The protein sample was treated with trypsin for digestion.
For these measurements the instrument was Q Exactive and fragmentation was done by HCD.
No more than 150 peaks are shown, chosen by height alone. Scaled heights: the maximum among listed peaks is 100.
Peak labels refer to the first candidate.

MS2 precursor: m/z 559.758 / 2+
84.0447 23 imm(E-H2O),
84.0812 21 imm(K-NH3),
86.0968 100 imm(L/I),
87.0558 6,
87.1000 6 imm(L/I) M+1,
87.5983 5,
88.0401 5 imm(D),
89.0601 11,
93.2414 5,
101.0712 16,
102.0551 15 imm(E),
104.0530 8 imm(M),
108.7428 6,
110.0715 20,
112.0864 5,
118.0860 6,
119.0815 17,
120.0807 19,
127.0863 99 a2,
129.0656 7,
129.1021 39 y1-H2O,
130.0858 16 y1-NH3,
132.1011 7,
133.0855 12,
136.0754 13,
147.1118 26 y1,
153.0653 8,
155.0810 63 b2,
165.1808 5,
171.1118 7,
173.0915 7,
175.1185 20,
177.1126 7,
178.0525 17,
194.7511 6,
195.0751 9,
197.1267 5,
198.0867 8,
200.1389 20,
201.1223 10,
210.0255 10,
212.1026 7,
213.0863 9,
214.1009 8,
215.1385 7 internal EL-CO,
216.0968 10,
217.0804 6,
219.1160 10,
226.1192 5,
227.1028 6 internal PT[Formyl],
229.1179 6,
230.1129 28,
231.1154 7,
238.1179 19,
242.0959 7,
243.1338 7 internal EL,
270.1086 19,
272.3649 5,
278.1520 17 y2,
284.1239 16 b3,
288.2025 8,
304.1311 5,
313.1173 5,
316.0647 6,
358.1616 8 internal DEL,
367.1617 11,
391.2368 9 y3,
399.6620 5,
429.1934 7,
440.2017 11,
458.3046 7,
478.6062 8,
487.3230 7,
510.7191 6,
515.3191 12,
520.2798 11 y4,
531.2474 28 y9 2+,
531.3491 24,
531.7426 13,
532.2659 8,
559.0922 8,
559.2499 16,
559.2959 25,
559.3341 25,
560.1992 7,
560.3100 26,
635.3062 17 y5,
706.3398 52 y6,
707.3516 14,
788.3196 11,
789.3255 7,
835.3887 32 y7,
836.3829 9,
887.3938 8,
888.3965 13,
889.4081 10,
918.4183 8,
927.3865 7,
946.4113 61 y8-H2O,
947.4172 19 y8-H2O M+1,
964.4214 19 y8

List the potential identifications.
GPT[Formyl]EADELMK - high